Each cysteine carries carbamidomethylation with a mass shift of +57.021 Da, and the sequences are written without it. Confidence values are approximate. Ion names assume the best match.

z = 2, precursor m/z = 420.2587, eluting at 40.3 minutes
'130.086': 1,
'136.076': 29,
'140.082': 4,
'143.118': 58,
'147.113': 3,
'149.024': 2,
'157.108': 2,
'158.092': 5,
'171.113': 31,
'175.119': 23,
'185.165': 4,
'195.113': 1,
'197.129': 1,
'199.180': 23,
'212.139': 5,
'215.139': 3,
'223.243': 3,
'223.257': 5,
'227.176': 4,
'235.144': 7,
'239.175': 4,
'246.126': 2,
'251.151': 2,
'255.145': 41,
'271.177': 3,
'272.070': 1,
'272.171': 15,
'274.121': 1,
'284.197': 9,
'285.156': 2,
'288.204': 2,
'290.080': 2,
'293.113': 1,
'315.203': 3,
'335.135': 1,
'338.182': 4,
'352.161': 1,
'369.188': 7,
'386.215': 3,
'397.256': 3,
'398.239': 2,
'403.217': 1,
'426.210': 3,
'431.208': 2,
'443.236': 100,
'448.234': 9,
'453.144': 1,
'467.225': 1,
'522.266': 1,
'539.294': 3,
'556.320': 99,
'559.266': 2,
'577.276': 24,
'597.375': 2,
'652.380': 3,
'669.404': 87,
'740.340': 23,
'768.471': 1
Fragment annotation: 175.119 y1; 272.171 y2; 386.215 y3; 443.236 y4; 556.320 y5; 669.404 y6; 768.471 y7; 171.113 b2; 284.197 b3; 157.108 y1-H2O; 158.092 y1-NH3; 255.145 y2-NH3; 369.188 y3-NH3; 426.210 y4-NH3; 539.294 y5-NH3; 652.380 y6-NH3; 143.118 a2; 199.180 internal-II-CO; 227.176 internal-II; 285.156 internal-IGN; 398.239 internal-IIGN
Best candidate: AVIIGNPR [confident, 99%]
PTMs: none | Theoretical neutral mass: 838.5025 Da | Cleavages seen: 7 of 7 | Order not fixed by the main ion series: none

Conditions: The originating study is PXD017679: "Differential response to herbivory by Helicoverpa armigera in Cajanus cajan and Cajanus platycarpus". Origin (species): Cajanus cajan. Conditions of this sample: material: leaf. Protease for the digest: trypsin. Mass spectrometer: Q Exactive HF.